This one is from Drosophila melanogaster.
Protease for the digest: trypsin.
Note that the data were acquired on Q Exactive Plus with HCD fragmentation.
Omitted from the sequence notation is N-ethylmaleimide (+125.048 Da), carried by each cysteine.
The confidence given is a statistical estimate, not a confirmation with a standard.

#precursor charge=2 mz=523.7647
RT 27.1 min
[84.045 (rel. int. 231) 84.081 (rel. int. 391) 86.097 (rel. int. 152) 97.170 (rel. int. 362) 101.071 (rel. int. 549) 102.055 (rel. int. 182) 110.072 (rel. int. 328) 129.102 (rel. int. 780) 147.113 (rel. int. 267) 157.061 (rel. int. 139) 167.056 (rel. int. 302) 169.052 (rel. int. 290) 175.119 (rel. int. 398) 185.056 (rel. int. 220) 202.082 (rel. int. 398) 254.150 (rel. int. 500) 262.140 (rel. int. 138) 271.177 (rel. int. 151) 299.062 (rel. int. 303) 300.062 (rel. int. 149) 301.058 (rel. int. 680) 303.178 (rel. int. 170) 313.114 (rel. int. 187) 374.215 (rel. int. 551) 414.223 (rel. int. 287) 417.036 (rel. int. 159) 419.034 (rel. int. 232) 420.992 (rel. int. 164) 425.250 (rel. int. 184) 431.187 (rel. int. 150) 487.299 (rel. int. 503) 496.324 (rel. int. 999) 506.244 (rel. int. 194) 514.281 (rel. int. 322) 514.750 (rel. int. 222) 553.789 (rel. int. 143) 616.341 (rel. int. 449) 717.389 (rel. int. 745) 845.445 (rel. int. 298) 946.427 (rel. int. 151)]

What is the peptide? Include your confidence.
SNQTELAQR, secure

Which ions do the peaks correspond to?
175.119: y1
303.178: y2
374.215: y3
487.299: y4
616.341: y5
717.389: y6
845.445: y7
202.082: b2
431.187: b4
414.223: y7-H2O^2+
185.056: b2-NH3
313.114: b3-NH3
84.045: E-H2O immonium
86.097: L/I immonium
101.071: Q immonium
102.055: E immonium

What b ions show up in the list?
b2 and b4.